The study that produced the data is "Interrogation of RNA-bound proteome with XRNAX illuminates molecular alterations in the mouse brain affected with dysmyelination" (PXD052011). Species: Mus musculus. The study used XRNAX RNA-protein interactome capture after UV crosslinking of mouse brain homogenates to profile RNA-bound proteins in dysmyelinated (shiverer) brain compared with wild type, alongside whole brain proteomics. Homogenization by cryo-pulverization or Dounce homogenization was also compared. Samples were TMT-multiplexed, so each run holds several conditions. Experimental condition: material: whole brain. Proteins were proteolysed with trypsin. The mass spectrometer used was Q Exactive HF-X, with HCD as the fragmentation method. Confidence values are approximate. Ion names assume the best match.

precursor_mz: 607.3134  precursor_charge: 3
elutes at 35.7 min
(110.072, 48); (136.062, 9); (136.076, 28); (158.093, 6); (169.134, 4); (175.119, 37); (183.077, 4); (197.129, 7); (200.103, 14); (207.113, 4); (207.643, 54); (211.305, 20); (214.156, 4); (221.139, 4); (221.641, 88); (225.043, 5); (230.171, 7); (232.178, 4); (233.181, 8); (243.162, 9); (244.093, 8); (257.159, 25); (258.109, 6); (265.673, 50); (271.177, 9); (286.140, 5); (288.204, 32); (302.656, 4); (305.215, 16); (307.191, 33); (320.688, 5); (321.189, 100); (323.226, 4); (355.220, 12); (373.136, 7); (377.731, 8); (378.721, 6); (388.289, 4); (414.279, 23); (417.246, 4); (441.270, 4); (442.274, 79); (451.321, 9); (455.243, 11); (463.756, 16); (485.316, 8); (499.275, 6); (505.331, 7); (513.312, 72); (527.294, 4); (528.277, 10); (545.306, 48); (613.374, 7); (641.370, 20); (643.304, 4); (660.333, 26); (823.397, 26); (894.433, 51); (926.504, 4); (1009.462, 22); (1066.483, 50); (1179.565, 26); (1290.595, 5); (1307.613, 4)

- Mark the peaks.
  y1 +R 175.119, y2 +I 288.204, y3 +E 417.246, y4 +Q 545.306, y5 +D 660.333, y6 +Y 823.397, y7 +A 894.433, y8 +D 1009.462, y9 +G 1066.483, y10 +L 1179.565, b1 +[+304.2071]-H 442.274, b1++ 221.641, b2 +A 513.312, b2++ 257.159, b3 +Q 641.370, b3++ 321.189, b4++ +L 377.731, b6 +GD 926.504, b6++ 463.756, b7++ +A 499.275, y1-NH3 158.093, y2-NH3 271.177, y4-H2O 527.294, y4-NH3 528.277, y5-NH3 643.304, y11-NH3 1290.595, b6-NH3++ 455.243, a1 414.279, a2 485.316, a3 613.374, int AQ 200.103, int DQ 244.093, int QE 258.109, int LGD 286.140, int DQE 373.136, imm(H) 110.072, imm(Y) 136.076, tag ion 305.215

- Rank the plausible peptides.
  [+304.2071]-HAQLGDAYDQEIR
ID confidence: 99%
Runners-up: none close